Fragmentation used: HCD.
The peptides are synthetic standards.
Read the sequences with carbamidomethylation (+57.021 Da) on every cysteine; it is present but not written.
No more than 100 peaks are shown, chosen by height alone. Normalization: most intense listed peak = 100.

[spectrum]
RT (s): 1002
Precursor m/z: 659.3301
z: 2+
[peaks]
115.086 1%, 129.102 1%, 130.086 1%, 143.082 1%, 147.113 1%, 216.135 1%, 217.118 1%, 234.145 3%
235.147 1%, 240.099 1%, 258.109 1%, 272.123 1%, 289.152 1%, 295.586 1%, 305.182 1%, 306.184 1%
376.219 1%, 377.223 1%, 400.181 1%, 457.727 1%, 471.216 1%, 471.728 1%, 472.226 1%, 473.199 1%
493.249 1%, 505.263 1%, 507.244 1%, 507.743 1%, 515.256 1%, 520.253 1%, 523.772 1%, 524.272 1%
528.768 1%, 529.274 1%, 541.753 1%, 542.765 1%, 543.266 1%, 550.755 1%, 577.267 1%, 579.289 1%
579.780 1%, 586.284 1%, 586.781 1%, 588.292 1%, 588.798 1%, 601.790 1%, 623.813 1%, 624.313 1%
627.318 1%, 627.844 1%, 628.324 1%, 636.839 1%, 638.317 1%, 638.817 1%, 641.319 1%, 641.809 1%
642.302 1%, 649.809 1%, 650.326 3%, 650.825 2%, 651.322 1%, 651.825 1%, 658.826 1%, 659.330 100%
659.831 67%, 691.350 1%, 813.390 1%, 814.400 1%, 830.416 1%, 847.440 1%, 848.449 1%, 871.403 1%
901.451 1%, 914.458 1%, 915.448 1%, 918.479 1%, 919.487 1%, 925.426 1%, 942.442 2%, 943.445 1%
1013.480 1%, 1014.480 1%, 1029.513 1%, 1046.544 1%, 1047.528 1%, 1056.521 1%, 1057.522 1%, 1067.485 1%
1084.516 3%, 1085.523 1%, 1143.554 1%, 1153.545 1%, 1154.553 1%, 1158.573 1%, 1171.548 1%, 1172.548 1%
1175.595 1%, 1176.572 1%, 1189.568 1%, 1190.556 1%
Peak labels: y1 +K at 147.113, y2 +S at 234.145, y3 +A at 305.182, y4 +A at 376.219, y5 +E at 505.263, y7 +RW at 847.440, y8 +A at 918.479, y9 +Q at 1046.544, y9^2 at 523.772, y10^2 +E at 588.292, y11^2 +A at 623.813, b2 +AA at 143.082, b3 +E at 272.123, b4 +Q at 400.181, b5 +A at 471.216, b6 +R at 627.318, b8 +WE at 942.442, b8^2 at 471.728, b9 +A at 1013.480, b9^2 at 507.244, b10 +A at 1084.516, b10^2 at 542.765, b11 +S at 1171.548, b11^2 at 586.284, y1-18 at 129.102, y1-17 at 130.086, y2-18 at 216.135, y2-17 at 217.118, y7-17 at 830.416, y8-17 at 901.451, y9-17 at 1029.513, y9-17^2 at 515.256, y10-18^2 at 579.289, y10-17^2 at 579.780, b10-17 at 1067.485, b11-18 at 1153.545, b11-18^2 at 577.267, a2 at 115.086, a10 at 1056.521, a11 at 1143.554, precursor-18^2 at 650.326, precursor^2 at 659.330, internal EQ-18 at 240.099, internal EQ at 258.109, internal RWE at 472.226, internal ARWE at 543.266, y2+i at 235.147, y3+i at 306.184, y4+i at 377.223, b9^2+i at 507.743, y9^2+i at 524.272, b11^2+i at 586.781, y10^2+i at 588.798, y11^2+i at 624.313, b6+i at 628.324, precursor-18^2+i at 650.825, precursor-18^2+2i at 651.322, precursor-18^2+3i at 651.825, precursor^2+i at 659.831, y7+i at 848.449, y8+i at 919.487, b8+i at 943.445, b9+i at 1014.480, a10+i at 1057.522, b10+i at 1085.523, b11-18+i at 1154.553, b11+i at 1172.548
Likeliest peptide: AAEQARWEAASK, probability 99%
PTMs: none; Chemical formula: C56H88N18O19; Theoretical neutral mass: 1316.6473 Da; Mass error: -1.3 ppm; Intensity explained: 97%; Bond coverage: 11 of 11; Order not fixed by the main ion series: none